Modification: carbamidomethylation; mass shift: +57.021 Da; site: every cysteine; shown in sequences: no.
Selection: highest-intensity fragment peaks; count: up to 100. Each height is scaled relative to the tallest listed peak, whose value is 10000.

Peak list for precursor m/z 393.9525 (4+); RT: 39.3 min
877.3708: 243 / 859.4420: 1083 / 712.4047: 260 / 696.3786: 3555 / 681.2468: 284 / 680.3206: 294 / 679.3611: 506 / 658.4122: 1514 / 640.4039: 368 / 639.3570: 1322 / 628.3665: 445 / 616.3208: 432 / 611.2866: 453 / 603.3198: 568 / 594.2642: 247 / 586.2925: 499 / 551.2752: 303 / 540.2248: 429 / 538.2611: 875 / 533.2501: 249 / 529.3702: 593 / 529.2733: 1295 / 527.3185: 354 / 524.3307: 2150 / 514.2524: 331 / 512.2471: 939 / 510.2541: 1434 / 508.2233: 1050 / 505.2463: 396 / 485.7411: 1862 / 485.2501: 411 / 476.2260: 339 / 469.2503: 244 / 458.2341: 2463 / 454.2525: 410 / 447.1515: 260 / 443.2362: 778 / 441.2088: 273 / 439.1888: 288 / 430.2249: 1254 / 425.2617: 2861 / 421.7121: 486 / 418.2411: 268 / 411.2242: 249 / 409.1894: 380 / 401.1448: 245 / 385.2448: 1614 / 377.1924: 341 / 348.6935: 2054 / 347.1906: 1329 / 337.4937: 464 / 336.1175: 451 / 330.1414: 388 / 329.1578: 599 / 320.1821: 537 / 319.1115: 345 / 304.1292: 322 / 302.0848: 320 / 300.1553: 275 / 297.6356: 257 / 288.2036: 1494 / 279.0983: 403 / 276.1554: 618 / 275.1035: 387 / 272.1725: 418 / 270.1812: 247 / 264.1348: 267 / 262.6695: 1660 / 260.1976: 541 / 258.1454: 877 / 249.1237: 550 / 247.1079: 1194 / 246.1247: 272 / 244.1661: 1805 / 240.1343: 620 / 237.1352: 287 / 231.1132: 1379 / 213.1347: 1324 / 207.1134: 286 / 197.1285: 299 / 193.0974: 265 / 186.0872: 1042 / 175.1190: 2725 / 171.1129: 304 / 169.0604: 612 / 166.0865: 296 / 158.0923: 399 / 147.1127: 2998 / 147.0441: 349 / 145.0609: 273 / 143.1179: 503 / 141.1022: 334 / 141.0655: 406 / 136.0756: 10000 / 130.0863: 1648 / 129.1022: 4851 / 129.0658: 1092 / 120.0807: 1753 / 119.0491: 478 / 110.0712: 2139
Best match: KQSGGAGQYGDVHIR - high
Backbone bonds with an ion: 10 of 14
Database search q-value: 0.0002
Observed mass: 1571.781 Da
Annotation: {"H immonium": 110.0712, "b2-H2O^2+": 120.0807, "internal GA": 129.0658, "Y immonium": 136.0756, "internal SG": 145.0609, "y1-NH3": 158.0923, "y1": 175.1190, "internal GQ": 186.0872, "y3^2+": 213.1347, "internal VH": 237.1352, "b2-NH3": 240.1343, "y4^2+": 262.6695, "y2": 288.2036, "y5^2+": 320.1821, "internal QSGG": 330.1414, "internal YGD": 336.1175, "y6^2+": 348.6935, "y7-NH3^2+": 421.7121, "y3": 425.2617, "y7^2+": 430.2249, "b5-NH3": 441.2088, "b5": 458.2341, "y8-H2O^2+": 485.2501, "y8-NH3^2+": 485.7411, "b6-NH3": 512.2471, "y9-NH3^2+": 514.2524, "y4": 524.3307, "b6": 529.2733, "b7": 586.2925, "y5": 639.3570, "y6": 696.3786, "y7": 859.4420}

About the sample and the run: The digestion used trypsin. The fragmentation method was HCD, and the measurements were made on Orbitrap Exploris 480.